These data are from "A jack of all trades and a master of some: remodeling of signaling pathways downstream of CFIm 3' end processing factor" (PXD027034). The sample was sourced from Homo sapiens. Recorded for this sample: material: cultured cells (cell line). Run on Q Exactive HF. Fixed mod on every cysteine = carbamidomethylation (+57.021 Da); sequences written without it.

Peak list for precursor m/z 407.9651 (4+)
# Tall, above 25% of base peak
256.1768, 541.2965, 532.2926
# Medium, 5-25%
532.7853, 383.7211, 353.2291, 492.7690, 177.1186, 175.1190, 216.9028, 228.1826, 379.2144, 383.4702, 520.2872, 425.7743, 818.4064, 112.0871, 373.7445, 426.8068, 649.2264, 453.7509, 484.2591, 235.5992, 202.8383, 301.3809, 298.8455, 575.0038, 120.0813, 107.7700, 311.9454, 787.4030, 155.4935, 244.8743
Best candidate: unassigned